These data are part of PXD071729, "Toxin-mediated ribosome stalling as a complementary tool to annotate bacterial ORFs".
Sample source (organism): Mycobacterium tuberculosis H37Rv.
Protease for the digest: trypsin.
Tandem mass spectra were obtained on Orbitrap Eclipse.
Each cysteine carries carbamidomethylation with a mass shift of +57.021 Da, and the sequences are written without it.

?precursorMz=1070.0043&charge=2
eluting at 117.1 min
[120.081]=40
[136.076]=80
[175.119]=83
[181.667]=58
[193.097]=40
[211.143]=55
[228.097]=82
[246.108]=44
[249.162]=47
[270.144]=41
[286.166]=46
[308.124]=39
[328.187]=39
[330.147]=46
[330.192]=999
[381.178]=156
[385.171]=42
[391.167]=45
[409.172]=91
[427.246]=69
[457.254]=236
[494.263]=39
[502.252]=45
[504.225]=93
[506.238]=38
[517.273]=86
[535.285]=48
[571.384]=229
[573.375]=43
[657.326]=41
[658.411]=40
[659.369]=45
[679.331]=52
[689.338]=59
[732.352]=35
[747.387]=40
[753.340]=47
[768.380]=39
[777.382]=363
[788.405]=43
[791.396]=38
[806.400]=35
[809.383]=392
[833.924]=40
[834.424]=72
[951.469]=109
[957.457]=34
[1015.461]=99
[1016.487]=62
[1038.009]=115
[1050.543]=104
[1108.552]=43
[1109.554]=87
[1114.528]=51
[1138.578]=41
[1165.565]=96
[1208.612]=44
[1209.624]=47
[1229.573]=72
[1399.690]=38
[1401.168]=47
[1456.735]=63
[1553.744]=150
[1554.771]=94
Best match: TSGYLPGPHDVYVSM(ox)NMVR
Confidence: uncertain, 60%
Close rivals: TSGYLPGPHDVYVSMNM(ox)VR, uncertain, 40%
From protein: Transcription termination factor Rho (rho, P9WHF3) | Taxon: Mycobacterium tuberculosis
Identified fragments for the leading candidate:
[120.081]=40 <?>
[136.076]=80 <immonium Y>
[175.119]=83 <y1>
[181.667]=58 <?>
[193.097]=40 <?>
[211.143]=55 <?>
[228.097]=82 <b3-H2O>
[246.108]=44 <b3>
[249.162]=47 <?>
[270.144]=41 <?>
[286.166]=46 <?>
[308.124]=39 <int(SGY)>
[328.187]=39 <?>
[330.147]=46 <?>
[330.192]=999 <?>
[381.178]=156 <a4>
[385.171]=42 <?>
[391.167]=45 <b4-H2O>
[409.172]=91 <b4>
[427.246]=69 <?>
[457.254]=236 <?>
[494.263]=39 <?>
[502.252]=45 <y4-NH3>
[504.225]=93 <b10-H2O 2+>
[506.238]=38 <?>
[517.273]=86 <?>
[535.285]=48 <?>
[571.384]=229 <?>
[573.375]=43 <?>
[657.326]=41 <?>
[658.411]=40 <?>
[659.369]=45 <?>
[679.331]=52 <?>
[689.338]=59 <y6-CH4SO>
[732.352]=35 <y12 2+>
[747.387]=40 <?>
[753.340]=47 <y6>
[768.380]=39 <?>
[777.382]=363 <y14-CH4SO 2+>
[788.405]=43 <y7-CH4SO>
[791.396]=38 <?>
[806.400]=35 <?>
[809.383]=392 <y14 2+>
[833.924]=40 <?>
[834.424]=72 <?>
[951.469]=109 <y8-CH4SO>
[957.457]=34 <?>
[1015.461]=99 <y8>
[1016.487]=62 <?>
[1038.009]=115 <p-CH4SO 2+>
[1050.543]=104 <y9-CH4SO>
[1108.552]=43 <?>
[1109.554]=87 <?>
[1114.528]=51 <y9>
[1138.578]=41 <?>
[1165.565]=96 <y10-CH4SO>
[1208.612]=44 <?>
[1209.624]=47 <?>
[1229.573]=72 <y10>
[1399.690]=38 <y12-CH4SO>
[1401.168]=47 <?>
[1456.735]=63 <?>
[1553.744]=150 <?>
[1554.771]=94 <?>